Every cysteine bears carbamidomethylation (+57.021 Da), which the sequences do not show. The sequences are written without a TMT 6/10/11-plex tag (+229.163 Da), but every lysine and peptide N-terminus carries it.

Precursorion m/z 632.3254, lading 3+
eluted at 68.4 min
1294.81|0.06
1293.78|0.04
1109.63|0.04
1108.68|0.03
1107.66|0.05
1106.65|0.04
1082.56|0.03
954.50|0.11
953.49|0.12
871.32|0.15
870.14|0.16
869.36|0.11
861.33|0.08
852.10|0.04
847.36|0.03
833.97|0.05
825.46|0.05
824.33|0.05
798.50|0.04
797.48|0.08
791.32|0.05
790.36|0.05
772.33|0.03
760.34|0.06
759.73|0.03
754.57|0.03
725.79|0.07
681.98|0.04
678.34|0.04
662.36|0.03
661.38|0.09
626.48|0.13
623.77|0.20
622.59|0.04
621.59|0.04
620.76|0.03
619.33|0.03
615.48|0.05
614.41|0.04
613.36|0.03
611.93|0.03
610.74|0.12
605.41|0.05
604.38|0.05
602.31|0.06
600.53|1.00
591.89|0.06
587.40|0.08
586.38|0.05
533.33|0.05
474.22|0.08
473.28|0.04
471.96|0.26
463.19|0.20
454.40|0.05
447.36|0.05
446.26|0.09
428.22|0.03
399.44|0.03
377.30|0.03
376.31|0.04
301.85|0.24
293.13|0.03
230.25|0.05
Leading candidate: FGVAGYEQPDRPSSR (confidence 99%)
Precursor mass error: +0.4 ppm; Matched intensity: 32%
Peak assignments: y4 (446.26), y5 (602.31), y5^2 (301.85), y8^2 (471.96), y12^2 (681.98), b3 (533.33), b4 (604.38), b5 (661.38), b7 (953.49), b10 (1293.78), b14^2 (861.33), y4-18 (428.22), y7-17 (797.48), b4-18 (586.38), y8-17^2 or y8-18^2 (463.19), precursor-18^3 (626.48), b5+i (662.36), y7-17+i (798.50)

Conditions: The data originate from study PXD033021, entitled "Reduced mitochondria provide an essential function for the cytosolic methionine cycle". Origin (species): Paratrimastix pyriformis. The sample: material: cells; tmt channels: differential centrifugation subcellular fractions (LOPIT). Digestion protease: trypsin. Tandem mass spectra were obtained on Orbitrap Fusion by means of CID fragmentation. Expect fragment mass errors of up to 0.5 m/z.